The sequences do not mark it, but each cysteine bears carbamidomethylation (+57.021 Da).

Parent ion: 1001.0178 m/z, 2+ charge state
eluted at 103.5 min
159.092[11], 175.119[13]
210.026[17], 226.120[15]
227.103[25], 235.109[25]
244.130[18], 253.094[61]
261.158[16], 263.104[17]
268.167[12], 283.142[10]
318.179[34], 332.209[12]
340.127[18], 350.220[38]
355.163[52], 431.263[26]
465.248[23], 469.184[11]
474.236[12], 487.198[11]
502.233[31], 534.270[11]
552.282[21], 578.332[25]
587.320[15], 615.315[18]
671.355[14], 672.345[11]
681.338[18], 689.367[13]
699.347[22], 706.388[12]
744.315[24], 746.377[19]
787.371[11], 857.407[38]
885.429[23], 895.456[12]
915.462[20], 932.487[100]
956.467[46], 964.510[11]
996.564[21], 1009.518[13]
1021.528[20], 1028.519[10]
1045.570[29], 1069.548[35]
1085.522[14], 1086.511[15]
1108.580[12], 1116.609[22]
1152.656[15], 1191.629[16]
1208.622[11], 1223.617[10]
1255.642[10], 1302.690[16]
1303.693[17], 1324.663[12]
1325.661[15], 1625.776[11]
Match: LVHDSFWALPEQFLGNK
ID confidence: 0.99
Precursor mass error: +2.7 ppm
Backbone bonds with an ion: 12 of 16
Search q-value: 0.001
Protein: Basement membrane-specific heparan sulfate proteoglycan core protein (HSPG2, P98160)
Protein positions: 590-606
Taxon: Homo sapiens
Precursor neutral mass: 2000.021 Da
Specificity: one end was not made by the enzyme
Order not fixed by the main ion series: L1-H3, P10-E11, N16-K17
Labelled peaks: {"159.092": "imm W", "227.103": "int. PE", "235.109": "int. SF", "244.130": "y2-NH3", "253.094": "int. HD", "261.158": "y2", "318.179": "y3", "332.209": "b3-H2O", "340.127": "int. HDS", "350.220": "b3", "355.163": "int. PEQ", "431.263": "y4", "465.248": "b4", "487.198": "int. HDSF", "502.233": "int. PEQF", "534.270": "b5-H2O", "552.282": "b5", "578.332": "y5", "615.315": "int. PEQFL", "671.355": "a6", "681.338": "b6-H2O", "689.367": "y6-NH3", "699.347": "b6", "706.388": "y6", "885.429": "b7", "915.462": "y8-NH3", "932.487": "y8", "956.467": "b8", "1045.570": "y9", "1069.548": "b9", "1116.609": "y10", "1302.690": "y11", "1303.693": "y11 13C"}

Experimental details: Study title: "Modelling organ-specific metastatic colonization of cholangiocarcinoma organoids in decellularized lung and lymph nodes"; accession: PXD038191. Taxonomy: Homo sapiens. The sample: material: decellularized lung tissue. The proteins were cleaved with trypsin. Spectra from Orbitrap Fusion Lumos, fragmentation method HCD.